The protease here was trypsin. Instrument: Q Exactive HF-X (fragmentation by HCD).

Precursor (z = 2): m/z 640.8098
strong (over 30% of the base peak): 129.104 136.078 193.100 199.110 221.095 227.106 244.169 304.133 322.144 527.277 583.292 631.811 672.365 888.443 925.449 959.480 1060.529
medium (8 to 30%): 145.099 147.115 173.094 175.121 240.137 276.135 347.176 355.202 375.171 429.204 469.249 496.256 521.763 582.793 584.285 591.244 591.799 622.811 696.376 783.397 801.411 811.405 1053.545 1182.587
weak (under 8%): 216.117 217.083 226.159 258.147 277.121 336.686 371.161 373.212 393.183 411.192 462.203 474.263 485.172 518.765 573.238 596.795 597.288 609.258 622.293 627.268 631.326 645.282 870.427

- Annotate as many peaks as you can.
  147.115 [y1 +K], 244.169 [y2 +P], 373.212 [y3 +E], 474.263 [y4 +T], 672.365 [y6 +PT], 336.686 [y6(2+)], 801.411 [y7 +E], 888.443 [y8 +S], 959.480 [y9 +A], 1060.529 [y10 +T], 221.095 [b2 +GY], 322.144 [b3 +T], 393.183 [b4 +A], 609.258 [b6 +SE], 129.104 [y1-H2O], 226.159 [y2-H2O], 355.202 [y3-H2O], 783.397 [y7-H2O], 870.427 [y8-H2O], 521.763 [y10-H2O(2+)], 304.133 [b3-H2O], 375.171 [b4-H2O], 462.203 [b5-H2O], 591.244 [b6-H2O], 193.100 [a2], 631.811 [precursor-H2O(2+)], 145.099 [int. TA-CO], 173.094 [int. TA], 199.110 [int. PT], 217.083 [int. SE], 429.204 [int. EPTT], 136.078 [immonium Y]

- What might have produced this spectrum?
  GYTASEPTTEPK - 99%
Probably co-isolated: PEKNDLSSAYR, charge 2, m/z 640.32; its peaks: 175.121 [y1], 227.106 [b2], 469.249 [b4], 496.256 [y4], 583.292 [y5], 696.376 [y6], 811.405 [y7], 925.449 [y8], 1053.545 [y9], 1182.587 [y10]